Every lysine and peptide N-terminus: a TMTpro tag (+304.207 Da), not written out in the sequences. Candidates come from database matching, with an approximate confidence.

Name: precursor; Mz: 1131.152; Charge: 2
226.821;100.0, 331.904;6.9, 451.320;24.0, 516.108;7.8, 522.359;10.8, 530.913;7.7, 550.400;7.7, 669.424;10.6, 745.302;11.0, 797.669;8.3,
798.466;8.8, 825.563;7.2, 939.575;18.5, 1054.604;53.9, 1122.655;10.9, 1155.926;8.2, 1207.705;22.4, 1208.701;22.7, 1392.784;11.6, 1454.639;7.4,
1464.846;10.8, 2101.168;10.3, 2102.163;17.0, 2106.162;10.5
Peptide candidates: {"SKDDPAAVAEFAK": 0.99}
Molecular formula: C83[13C]21H168N18[15N]6O30
Backbone bonds with an ion: 7 of 12
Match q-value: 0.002
From protein: Cytochrome c domain-containing protein (Bd0284, Q6MR17)
Taxon: Bdellovibrio bacteriovorus
Neutral mass: 2260.289 Da
Annotated peaks: y1 +K at 451.320, y2 +A at 522.359, y3 +F at 669.424, y4 +E at 798.466, y9 at 1207.705, b3 +SKD at 939.575, b4 +D at 1054.604, b8 at 1392.784, precursor-NH3(2+) at 1122.655, y9 M+1 at 1208.701

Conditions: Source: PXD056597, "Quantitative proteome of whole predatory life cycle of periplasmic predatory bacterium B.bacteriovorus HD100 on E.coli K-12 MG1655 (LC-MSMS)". Sample organism: Bdellovibrio bacteriovorus HD100. Conditions of this sample: strain: HD100 and K-12 MG1655; material: cell pellet; genotype: wild type; medium: Ca/HEPES buffer. Proteolysis: trypsin. The spectra were recorded on Orbitrap Fusion Lumos.